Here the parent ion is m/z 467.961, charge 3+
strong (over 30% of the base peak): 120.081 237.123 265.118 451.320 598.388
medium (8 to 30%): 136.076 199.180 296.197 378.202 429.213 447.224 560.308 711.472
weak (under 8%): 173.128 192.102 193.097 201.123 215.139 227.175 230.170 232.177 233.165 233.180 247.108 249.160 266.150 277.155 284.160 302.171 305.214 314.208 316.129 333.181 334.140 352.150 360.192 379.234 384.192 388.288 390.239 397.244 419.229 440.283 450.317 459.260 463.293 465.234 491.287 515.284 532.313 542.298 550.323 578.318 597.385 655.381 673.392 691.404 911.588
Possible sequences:
1. TYIISILFK[TMTpro] 98%
Modifications: a TMTpro tag on K9 | Molecular formula: C63[13C]7H113N11[15N]2O16 | Matched intensity: 80% | Precursor neutral mass: 1400.861 Da
Fragment annotation:
120.081 F immonium
136.076 Y immonium
173.128 int. IS-CO
199.180 int. II-CO
201.123 int. IS
227.175 int. II
237.123 a2
247.108 b2-H2O
249.160 int. YI-CO
265.118 b2
277.155 int. YI
296.197 int. IIS-H2O
305.214 tag ion
314.208 int. IIS
360.192 b3-H2O
378.202 b3
390.239 int. YII
451.320 y1
463.293 a4
491.287 b4
550.323 a5
560.308 b5-H2O
578.318 b5
598.388 y2
673.392 b6-H2O
691.404 b6
711.472 y3
911.588 y5

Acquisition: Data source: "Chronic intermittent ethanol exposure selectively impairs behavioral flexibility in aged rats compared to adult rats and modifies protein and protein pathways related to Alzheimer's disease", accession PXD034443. The sample was taken from Rattus norvegicus. Sample details: material: hippocampus; time: young adult (8 weeks old at start); tmt mix: ethanol gavage and water gavage rats; fraction: 24. Protein digestion was performed with trypsin. The peptides were measured on Q Exactive HF.